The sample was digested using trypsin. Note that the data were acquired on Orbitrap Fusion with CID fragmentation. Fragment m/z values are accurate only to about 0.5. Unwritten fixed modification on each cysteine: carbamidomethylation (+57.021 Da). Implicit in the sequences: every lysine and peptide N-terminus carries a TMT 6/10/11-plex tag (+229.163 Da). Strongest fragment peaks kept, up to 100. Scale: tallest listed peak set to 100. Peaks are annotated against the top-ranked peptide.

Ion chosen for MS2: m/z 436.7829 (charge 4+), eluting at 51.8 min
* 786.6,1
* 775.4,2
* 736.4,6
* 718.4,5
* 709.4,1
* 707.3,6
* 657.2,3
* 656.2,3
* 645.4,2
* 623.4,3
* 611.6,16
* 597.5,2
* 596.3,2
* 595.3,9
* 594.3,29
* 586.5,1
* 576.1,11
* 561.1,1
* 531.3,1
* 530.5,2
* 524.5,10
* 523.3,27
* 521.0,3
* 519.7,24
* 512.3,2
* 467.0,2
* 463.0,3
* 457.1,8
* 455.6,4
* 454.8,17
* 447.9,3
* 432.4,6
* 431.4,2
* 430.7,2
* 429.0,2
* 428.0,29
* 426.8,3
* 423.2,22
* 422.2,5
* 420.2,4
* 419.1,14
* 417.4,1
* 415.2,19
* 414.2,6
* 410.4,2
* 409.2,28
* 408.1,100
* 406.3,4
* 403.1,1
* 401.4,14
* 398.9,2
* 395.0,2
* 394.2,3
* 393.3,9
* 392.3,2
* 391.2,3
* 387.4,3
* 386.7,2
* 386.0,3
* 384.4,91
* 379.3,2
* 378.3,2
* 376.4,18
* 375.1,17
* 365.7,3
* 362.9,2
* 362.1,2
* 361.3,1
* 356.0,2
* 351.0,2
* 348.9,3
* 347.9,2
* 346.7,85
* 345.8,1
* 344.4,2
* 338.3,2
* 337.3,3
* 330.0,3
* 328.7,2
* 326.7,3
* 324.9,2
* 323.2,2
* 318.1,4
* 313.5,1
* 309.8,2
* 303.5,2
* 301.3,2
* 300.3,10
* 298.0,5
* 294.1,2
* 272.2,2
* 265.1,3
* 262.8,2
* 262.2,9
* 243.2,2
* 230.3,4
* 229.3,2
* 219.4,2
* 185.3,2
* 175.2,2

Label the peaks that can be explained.
y1 +K (376.4), y2 +F (523.3), y2++ (262.2), y3 +A (594.3), y4 +L (707.3), y5++ +E (419.1), b2 +AL (414.2), b4++ +KH (454.8), b5++ +E (519.7), b5+++ (346.7), b6++ +L (576.1), b6+++ (384.4), b7++ +A (611.6), b7+++ (408.1), y2 13C (524.5), y3 13C (595.3)

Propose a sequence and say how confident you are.
ALKHELAFK
Confidence in the match: firm

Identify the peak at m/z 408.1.
m/z 408.1 is b7+++: the first 7 residues (ALKHELA), charge 3+.